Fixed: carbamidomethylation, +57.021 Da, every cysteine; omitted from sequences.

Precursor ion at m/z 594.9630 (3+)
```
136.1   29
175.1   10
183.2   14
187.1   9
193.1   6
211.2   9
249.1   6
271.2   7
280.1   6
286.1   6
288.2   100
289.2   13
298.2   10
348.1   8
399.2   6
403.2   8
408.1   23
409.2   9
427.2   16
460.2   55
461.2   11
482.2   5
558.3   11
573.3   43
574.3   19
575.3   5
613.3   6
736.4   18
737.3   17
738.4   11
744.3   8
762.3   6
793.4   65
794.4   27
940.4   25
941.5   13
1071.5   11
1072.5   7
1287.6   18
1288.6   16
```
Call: ADVPLSEMFGYIGDLR
Est. probability: 0.99
Modified residues: none
Share of listed intensity explained: 72%
Residues whose order the peaks leave open: A1-D2, P4-L5, S6-E7
Matched peaks: 288.2 -> y2, 793.4 -> y7, 460.2 -> y4, 573.3 -> y5, 136.1 -> imm Y, 794.4 -> y7+i, 940.4 -> y8, 574.3 -> y5+i, 1287.6 -> y11, 736.4 -> y6, 1288.6 -> y11+i, 941.5 -> y8+i, 461.2 -> y4+i, 1071.5 -> y9, 175.1 -> y1, 187.1 -> b2, 403.2 -> y3, 1072.5 -> y9+i, 271.2 -> y2-NH3, 286.1 -> b3

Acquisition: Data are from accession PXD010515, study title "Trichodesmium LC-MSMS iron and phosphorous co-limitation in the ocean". Taxonomy: Trichodesmium erythraeum IMS101. Conditions of this sample: strain: IMS101. The enzyme used for digestion was trypsin. The instrument was Orbitrap Fusion. MS2 resolution: low (0.5 m/z tolerance).